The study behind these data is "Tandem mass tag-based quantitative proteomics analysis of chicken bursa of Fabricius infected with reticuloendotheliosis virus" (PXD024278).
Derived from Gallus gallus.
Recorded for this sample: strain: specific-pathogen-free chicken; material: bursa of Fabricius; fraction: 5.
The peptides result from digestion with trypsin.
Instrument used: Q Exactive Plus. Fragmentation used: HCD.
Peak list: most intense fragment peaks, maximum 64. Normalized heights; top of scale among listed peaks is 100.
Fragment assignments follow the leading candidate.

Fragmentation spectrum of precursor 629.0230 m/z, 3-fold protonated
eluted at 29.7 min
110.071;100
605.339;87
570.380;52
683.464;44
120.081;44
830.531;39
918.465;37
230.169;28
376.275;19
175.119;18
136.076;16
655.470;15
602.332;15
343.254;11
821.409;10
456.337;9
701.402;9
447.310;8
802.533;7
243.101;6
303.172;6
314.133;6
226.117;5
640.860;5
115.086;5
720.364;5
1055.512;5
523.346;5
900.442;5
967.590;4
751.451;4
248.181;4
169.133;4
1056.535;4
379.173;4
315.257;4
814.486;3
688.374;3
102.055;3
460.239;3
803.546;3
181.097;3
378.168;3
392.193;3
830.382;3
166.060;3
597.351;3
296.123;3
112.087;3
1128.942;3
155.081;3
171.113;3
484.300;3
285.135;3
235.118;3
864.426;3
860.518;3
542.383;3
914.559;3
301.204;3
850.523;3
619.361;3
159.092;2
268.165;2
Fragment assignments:
y1 +R	175.119
y5	605.339
y5++	303.172
y6 +D	720.364
y7 +T	821.409
y8 +P	918.465
b1 +[TMT6plex]-L	343.254
b2 +L	456.337
b3 +N	570.380
b4 +I	683.464
b5 +F	830.531
b6 +H	967.590
b6++	484.300
b9++ +PTD	640.860
y3-NH3	392.193
a1	315.257
a3	542.383
a4	655.470
a5	802.533
int VA	171.113
int HP	235.118
int PVA	268.165
int FH	285.135
int PTD-H2O	296.123
int PTD	314.133
immonium H	110.071
immonium R-NH3	112.087
immonium F	120.081
immonium Y	136.076
whole tag	230.169
Sequence: [TMT6plex]-LLNIFHPTDPVAYR
P(correct): 0.99
Modifications: a TMT 6/10/11-plex tag on the N-terminus; Precursor mass error: +0.6 ppm; Share of listed intensity explained: 79%; Protein: DDHD domain containing 1 (DDHD1, A0A8V0YYF2); Neutral mass: 1884.047 Da; Residues the ladder does not order: P10-Y13